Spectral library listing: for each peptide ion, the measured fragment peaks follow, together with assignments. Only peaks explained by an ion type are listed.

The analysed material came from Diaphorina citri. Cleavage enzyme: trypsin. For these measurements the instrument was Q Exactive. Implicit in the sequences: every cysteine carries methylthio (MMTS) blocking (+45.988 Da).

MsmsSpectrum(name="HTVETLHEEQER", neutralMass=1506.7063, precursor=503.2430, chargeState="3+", MZ=[110.07, 112.09, 158.09, 173.13, 175.12, 183.11, 201.12, 211.12, 221.10, 229.12, 239.11, 251.15, 267.11, 304.16, 330.17, 414.19, 432.22, 467.23, 543.25, 550.26, 561.26, 568.27, 663.35, 672.29, 681.36, 690.31, 827.36], h=[100, 1, 2, 8, 8, 2, 5, 1, 1, 2, 9, 1, 2, 1, 2, 7, 3, 1, 1, 3, 5, 2, 3, 1, 1, 10, 5], ion=["imm(H)", "imm(R-NH3)", "y1-NH3", "int TV-CO", "y1", "int TV-H2O", "int TV", "a2", "b2-H2O", "int VE", "b2", "int LH", "int HE", "y2", "int TVE", "y6 2+", "y3", "b4", "y4-H2O", "b5-H2O", "y4", "b5", "b6-H2O", "y5-H2O", "b6", "y5", "y6"])
Match probability: 99%

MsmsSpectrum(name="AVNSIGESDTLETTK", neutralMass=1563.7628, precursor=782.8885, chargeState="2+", MZ=[129.10, 143.12, 147.11, 171.11, 174.09, 184.07, 187.07, 202.08, 214.12, 248.16, 285.16, 297.16, 315.16, 344.19, 349.21, 354.18, 372.19, 467.26, 478.25, 591.33, 692.39, 894.44, 1062.49, 1080.50, 1193.58, 1280.62, 1394.66], h=[8, 22, 4, 22, 7, 9, 4, 14, 3, 5, 13, 10, 5, 5, 15, 35, 20, 7, 10, 6, 8, 19, 8, 100, 15, 12, 7], ion=["y1-H2O", "a2", "y1", "b2", "int NS-CO", "int NS-H2O", "int GE", "int NS", "int VN", "y2", "b3", "int NSI-H2O", "int NSI", "a4", "y3", "b4-H2O", "b4", "b5-H2O", "y4", "y5", "y6", "y8", "y10-H2O", "y10", "y11", "y12", "y13"])
Match probability: 99%

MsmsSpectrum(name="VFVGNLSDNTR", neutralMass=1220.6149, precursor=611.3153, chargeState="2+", MZ=[86.10, 87.06, 88.04, 120.08, 172.07, 173.13, 175.12, 183.11, 201.12, 216.10, 219.15, 228.13, 247.14, 271.14, 304.16, 390.21, 505.23, 592.27, 705.35, 819.39, 859.39, 876.42, 975.49], h=[82, 5, 4, 91, 4, 10, 12, 8, 7, 5, 100, 8, 68, 5, 5, 13, 6, 32, 11, 12, 9, 79, 48], ion=["imm(L/I)", "imm(N)", "imm(D)", "imm(F)", "int GN", "int LS-CO", "y1", "int LS-H2O", "int LS", "int NT", "a2", "int NL", "b2", "int VGN", "int FVG", "y3", "y4", "y5", "y6", "y7", "y8-NH3", "y8", "y9"])
Match probability: 99%

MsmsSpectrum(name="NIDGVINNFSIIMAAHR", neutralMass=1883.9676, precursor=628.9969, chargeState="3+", MZ=[175.12, 199.18, 200.14, 211.11, 227.18, 228.13, 229.09, 272.12, 295.15, 312.18, 342.18, 383.22, 454.25, 585.29, 637.33, 693.87, 698.37, 811.46, 898.49, 1045.56, 1159.61, 1273.64, 1386.71], h=[14, 13, 100, 5, 6, 19, 7, 21, 5, 8, 7, 11, 23, 30, 12, 7, 41, 19, 43, 20, 13, 21, 11], ion=["y1", "int II-CO", "a2", "b2-NH3", "int II", "b2", "int NN", "int DGV", "y2-NH3", "y2", "int INN", "y3", "y4", "y5", "y11 2+", "y12 2+", "y6", "y7", "y8", "y9", "y10", "y11", "y12"])
Match probability: 99%